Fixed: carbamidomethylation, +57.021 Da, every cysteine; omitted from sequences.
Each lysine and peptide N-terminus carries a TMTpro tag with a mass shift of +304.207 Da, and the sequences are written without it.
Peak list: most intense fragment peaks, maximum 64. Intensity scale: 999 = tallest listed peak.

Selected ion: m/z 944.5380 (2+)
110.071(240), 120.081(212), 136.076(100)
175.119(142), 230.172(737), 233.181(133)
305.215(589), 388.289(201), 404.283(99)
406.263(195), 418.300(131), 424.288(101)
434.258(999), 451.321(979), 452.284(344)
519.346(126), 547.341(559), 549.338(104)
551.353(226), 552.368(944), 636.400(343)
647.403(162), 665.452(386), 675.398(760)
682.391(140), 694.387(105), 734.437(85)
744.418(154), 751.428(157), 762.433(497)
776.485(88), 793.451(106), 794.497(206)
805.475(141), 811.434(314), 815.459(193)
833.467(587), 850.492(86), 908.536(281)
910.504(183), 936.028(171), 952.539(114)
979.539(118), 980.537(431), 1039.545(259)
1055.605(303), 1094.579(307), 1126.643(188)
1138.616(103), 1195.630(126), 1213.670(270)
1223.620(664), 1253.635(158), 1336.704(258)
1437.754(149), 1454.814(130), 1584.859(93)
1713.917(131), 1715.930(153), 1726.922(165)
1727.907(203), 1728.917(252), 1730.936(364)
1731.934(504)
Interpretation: ELQSAFNEITK
Confidence in the match: very strong
Chemical formula: C72[13C]14H140N16[15N]4O26 | Calculated monoisotopic mass: 1887.0599 Da | Protein: Centromere-associated protein E (CENPE, Q02224) | Location: 689-699 | Order not fixed by the main ion series: none
Ion assignments: 451.32 (y_1 +K); 552.37 (y_2 +T); 665.45 (y_3 +I); 794.50 (y_4 +E); 908.54 (y_5 +N); 1055.61 (y_6 +F); 1126.64 (y_7 +A); 1213.67 (y_8 +S); 1454.81 (y_10 +LQ); 434.26 (b_1 +E); 547.34 (b_2 +L); 675.40 (b_3 +Q); 762.43 (b_4 +S); 833.47 (b_5 +A); 980.54 (b_6 +F); 1094.58 (b_7 +N); 1223.62 (b_8 +E); 1336.70 (b_9 +I); 1437.75 (b_10 +T); 776.49 (y_4-H2O); 744.42 (b_4-H2O); 815.46 (b_5-H2O); 406.26 (a_1); 519.35 (a_2); 647.40 (a_3); 734.44 (a_4); 805.48 (a_5); 952.54 (a_6); 1195.63 (a_8); 936.03 (parent-NH3++); 120.08 (imm(F)); 305.22 (whole tag)

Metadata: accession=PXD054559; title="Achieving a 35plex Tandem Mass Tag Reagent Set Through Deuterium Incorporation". The sample material stems from Homo sapiens. Sample details: material: cells. Digestion of the proteins employed trypsin. Fragmentation by HCD.